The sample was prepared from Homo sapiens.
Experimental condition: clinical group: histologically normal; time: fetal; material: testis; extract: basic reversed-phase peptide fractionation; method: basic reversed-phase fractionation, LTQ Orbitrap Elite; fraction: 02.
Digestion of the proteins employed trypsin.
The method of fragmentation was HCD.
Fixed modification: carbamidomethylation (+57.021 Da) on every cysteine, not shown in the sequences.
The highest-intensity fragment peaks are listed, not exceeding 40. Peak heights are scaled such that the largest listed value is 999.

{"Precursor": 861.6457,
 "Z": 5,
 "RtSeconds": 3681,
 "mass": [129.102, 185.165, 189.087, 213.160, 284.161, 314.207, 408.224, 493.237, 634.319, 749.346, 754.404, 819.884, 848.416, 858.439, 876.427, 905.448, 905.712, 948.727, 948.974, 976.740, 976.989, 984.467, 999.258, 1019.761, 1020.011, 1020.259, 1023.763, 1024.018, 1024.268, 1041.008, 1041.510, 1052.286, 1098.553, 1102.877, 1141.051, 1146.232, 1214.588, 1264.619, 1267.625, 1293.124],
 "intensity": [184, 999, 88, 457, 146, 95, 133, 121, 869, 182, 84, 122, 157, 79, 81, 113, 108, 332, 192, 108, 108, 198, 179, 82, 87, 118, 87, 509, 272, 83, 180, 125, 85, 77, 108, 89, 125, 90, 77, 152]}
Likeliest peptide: VLTSLGDAIKHLDDLKGTFAQLSELHCDKLHVDPENFK (fairly confident)
Mods: only the fixed ones; Elemental formula: C191H303N51O60S; Intensity explained: 58%; Backbone bonds with an ion: 15 of 37; Order not shown by the fragments: V1-L2, S4-K10, H11-K16, T18-Q21, S23-E24, H26-K29, P34-E35, N36-K38
Ions assigned:
129.102 → y1-18
185.165 → a2
189.087 → TS internal
213.160 → b2
314.207 → b3
408.224 → y3
493.237 → y8^2
634.319 → y5
749.346 → y6
819.884 → y13^2
848.416 → y7
876.427 → y14^2
984.467 → y16^2
1041.008 → y17^2
1041.510 → y17^2+i
1098.553 → y9
1102.877 → y28^3
1264.619 → y21^2
1293.124 → y22^2